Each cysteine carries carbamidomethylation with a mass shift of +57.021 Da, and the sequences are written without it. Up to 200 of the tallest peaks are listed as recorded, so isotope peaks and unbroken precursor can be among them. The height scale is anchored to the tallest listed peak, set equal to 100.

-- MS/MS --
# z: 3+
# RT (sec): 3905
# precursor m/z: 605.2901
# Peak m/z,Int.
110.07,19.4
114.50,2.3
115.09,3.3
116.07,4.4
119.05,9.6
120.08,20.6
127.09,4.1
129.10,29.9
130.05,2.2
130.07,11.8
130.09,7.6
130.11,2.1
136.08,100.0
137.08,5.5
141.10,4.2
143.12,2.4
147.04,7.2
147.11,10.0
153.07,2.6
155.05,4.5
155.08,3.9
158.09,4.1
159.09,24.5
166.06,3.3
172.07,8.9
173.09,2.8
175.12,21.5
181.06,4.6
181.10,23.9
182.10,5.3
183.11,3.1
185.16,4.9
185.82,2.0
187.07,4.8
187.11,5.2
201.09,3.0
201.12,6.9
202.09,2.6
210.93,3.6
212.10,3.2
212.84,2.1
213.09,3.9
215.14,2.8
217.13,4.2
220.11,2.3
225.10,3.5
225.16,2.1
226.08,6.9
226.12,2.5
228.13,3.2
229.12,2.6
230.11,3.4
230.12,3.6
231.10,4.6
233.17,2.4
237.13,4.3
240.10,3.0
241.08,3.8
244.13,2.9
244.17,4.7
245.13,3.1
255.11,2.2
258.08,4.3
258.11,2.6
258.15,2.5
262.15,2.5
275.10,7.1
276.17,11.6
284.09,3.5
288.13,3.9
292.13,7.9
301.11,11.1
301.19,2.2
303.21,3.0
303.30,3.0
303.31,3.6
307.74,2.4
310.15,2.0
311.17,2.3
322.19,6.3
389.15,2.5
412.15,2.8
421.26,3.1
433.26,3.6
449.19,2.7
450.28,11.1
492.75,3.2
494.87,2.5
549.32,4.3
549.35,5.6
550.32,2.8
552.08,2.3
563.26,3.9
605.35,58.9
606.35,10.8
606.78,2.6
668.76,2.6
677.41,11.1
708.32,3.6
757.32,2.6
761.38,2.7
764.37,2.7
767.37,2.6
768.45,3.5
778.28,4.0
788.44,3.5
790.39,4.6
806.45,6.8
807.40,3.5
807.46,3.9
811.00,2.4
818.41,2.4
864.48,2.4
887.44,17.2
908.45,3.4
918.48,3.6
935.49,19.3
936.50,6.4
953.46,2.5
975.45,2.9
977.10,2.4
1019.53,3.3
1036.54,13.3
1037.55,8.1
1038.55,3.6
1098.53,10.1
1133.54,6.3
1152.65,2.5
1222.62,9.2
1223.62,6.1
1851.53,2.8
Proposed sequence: YQNGEWTEEQVFRK, probability 99%
Modifications: none; Elemental formula: C81H116N22O26; Calculated monoisotopic mass: 1812.8431 Da; Mass error: +3.0 ppm; Explained intensity: 41%; Bonds covered: 10 of 13; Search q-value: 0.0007; Source protein: Calcyphosin-like protein (Capsl, Q6P8Y1); Measured neutral mass: 1812.848 Da; Order not fixed by the main ion series: Y1-Q2, N3-E5
Annotated peaks: 120.08 -> immonium F, 129.10 -> y1-H2O, 130.09 -> y1-NH3, 136.08 -> immonium Y, 137.08 -> immonium Y isotope, 147.11 -> y1, 159.09 -> immonium W, 217.13 -> y3-NH3 2+, 275.10 -> b2-NH3, 292.13 -> b2, 301.11 -> int NGE, 303.21 -> y2, 389.15 -> b3-NH3, 433.26 -> y3-NH3, 450.28 -> y3, 549.35 -> y4, 677.41 -> y5, 788.44 -> y6-H2O, 806.45 -> y6, 807.46 -> y6 isotope, 918.48 -> y7-NH3, 935.49 -> y7, 936.50 -> y7 isotope, 1036.54 -> y8, 1037.55 -> y8 isotope, 1038.55 -> y8 2nd isotope, 1222.62 -> y9, 1223.62 -> y9 isotope

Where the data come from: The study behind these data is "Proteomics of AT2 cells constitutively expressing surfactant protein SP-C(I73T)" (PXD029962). The sample was prepared from Mus musculus. Experimental condition: strain: C57BL/6J; material: isolated lung alveolar type 2 cells; genotype: wild type (WT/CreERT). The protein sample was treated with trypsin for digestion. Acquisition: HCD on Q Exactive HF.